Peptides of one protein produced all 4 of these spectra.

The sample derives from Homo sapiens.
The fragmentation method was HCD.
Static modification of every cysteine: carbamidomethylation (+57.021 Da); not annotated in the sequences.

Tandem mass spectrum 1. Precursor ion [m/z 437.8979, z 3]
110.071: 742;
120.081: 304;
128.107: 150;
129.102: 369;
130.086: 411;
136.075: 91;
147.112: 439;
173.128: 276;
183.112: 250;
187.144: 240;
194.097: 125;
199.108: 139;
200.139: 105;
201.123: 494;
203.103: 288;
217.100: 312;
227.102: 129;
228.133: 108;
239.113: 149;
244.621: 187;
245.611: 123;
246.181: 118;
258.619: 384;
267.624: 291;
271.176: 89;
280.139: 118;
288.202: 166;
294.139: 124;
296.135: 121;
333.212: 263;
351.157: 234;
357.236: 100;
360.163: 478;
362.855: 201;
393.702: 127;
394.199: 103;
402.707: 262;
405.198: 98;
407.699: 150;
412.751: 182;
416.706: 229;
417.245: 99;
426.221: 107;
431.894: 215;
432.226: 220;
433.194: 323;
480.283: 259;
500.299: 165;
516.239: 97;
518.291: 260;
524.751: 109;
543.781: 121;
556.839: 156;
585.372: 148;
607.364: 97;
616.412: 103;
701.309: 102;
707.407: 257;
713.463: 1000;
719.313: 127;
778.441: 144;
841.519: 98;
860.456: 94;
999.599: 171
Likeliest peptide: HTGHTANIFSVK, 99%
Peaks accounted for: 110.071 immonium H; 120.081 immonium F; 129.102 y1-H2O; 130.086 y1-NH3; 147.112 y1; 200.139 int(NI-CO); 217.100 b4^2; 228.133 int(NI); 239.113 b2; 246.181 y2; 258.619 b5-H2O^2; 267.624 b5^2; 294.139 b6-H2O^2; 296.135 b3; 333.212 y3; 351.157 b7-H2O^2; 360.163 b7^2; 405.198 a4; 407.699 b8-H2O^2; 416.706 b8^2; 431.894 precursor-H2O^3; 432.226 precursor-NH3^3; 433.194 b4; 480.283 y4; 524.751 b10-H2O^2; 701.309 b7-H2O; 707.407 y6; 719.313 b7; 778.441 y7

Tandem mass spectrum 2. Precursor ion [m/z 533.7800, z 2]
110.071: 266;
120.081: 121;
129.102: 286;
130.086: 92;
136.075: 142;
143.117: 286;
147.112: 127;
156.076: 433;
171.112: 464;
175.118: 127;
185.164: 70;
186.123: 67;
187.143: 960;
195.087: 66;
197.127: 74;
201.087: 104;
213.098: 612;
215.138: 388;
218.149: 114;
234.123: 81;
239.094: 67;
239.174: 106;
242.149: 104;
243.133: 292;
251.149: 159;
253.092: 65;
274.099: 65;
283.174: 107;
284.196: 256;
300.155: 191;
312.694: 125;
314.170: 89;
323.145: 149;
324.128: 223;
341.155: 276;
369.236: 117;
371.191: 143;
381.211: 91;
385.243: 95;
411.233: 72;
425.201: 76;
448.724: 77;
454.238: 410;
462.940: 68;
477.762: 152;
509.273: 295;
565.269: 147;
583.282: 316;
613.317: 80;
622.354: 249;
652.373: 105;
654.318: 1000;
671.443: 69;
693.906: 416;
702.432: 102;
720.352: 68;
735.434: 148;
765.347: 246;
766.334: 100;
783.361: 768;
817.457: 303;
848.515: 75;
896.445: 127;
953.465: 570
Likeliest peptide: LGLEAELQGH, 99%
Peaks accounted for: 110.071 immonium H; 143.117 a2; 156.076 y1; 171.112 b2; 195.087 y2-H2O; 201.087 int(EA); 213.098 y2; 215.138 int(LE-CO); 242.149 int(LQ); 243.133 int(LE); 284.196 b3; 300.155 int(GLE); 314.170 int(LEA); 323.145 y3-H2O; 324.128 y3-NH3; 341.155 y3; 371.191 int(ELQ); 448.724 y8^2; 454.238 y4; 565.269 y5-H2O; 583.282 y5; 613.317 b6; 654.318 y6; 765.347 y7-H2O; 766.334 y7-NH3; 783.361 y7; 896.445 y8; 953.465 y9

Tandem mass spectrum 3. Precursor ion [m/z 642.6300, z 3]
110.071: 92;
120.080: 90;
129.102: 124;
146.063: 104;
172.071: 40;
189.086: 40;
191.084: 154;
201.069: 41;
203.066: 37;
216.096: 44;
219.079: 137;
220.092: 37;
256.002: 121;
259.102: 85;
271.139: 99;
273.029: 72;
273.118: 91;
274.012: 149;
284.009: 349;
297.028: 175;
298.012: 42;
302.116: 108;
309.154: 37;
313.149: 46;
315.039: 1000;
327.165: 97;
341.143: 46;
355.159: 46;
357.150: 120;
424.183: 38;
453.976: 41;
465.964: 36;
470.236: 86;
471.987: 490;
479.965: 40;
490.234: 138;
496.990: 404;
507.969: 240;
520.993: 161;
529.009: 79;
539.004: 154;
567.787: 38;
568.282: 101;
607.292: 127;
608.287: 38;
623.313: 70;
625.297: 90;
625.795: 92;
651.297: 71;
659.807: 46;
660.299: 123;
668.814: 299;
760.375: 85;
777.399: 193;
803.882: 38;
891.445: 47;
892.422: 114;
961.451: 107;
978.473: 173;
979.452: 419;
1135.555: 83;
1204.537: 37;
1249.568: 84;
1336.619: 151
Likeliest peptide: MSTNGVSNGVSN(deam)GLHLHSN, 95%; alternatively MSTNGVSN(deam)GVSNGLHLHSN, 5%
Same sequence; the site is what is uncertain.
Peaks accounted for for the first candidate: 110.071 immonium H; 191.084 a2; 201.069 b2-H2O; 203.066 y2-NH3; 219.079 b2; 220.092 y2; 259.102 int(SNG); 271.139 int(NGV); 273.118 int(TNG); 302.116 b3-H2O; 357.150 y3; 470.236 y4; 490.234 y9^2; 568.282 y11^2; 607.292 y5; 625.297 y12^2; 625.795 y12^2 M+1; 659.807 y13-H2O^2; 660.299 y13-NH3^2; 668.814 y13^2; 760.375 y7-NH3; 777.399 y7; 803.882 y16^2; 892.422 y8; 961.451 y9-H2O; 979.452 y9; 1135.555 y11; 1336.619 y13

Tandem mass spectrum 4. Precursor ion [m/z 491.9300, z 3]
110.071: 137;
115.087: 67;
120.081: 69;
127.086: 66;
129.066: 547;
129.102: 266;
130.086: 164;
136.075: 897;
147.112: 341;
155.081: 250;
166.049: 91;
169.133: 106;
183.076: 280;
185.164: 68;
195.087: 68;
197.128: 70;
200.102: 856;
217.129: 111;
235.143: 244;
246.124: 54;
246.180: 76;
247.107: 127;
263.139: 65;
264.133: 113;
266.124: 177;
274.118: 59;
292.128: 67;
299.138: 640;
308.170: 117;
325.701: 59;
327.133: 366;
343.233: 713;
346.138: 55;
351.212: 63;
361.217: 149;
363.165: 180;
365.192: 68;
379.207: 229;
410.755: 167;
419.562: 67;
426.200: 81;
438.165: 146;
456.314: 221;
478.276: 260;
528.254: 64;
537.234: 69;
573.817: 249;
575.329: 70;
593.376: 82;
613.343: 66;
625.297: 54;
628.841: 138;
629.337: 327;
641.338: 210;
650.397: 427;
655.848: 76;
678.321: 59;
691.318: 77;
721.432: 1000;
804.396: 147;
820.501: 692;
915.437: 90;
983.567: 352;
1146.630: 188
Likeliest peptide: GAAQYYVAGHLPVK, 99%
Peaks accounted for: 110.071 immonium H; 129.066 b2; 129.102 y1-H2O; 130.086 y1-NH3; 136.075 immonium Y; 147.112 y1; 169.133 int(PV-CO); 195.087 int(GH); 197.128 int(PV); 200.102 b3; 235.143 int(YV-CO); 246.180 y2; 263.139 int(YV); 264.133 int(QY-CO); 266.124 int(AGH); 292.128 int(QY); 299.138 int(YY-CO); 308.170 int(GHL); 325.701 y6^2; 327.133 int(YY); 343.233 y3; 361.217 y7^2; 363.165 int(AQY); 365.192 int(VAGH); 379.207 int(AGHL); 410.755 y8^2; 426.200 int(YYV); 456.314 y4; 573.817 y10^2; 593.376 y5; 629.337 y11-NH3^2; 650.397 y6; 721.432 y7; 820.501 y8; 983.567 y9; 1146.630 y10

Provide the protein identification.
WD and tetratricopeptide repeats protein 1 (WDTC1, Q8N5D0).

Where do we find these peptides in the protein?
LGLEAELQGH (37-46), HTGHTANIFSVK (86-97), GAAQYYVAGHLPVK (245-258), MSTNGVSNGVSNGLHLHSN (323-341).

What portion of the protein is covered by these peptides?
Residues covered: 55; residues in the protein: 677; coverage: 8%.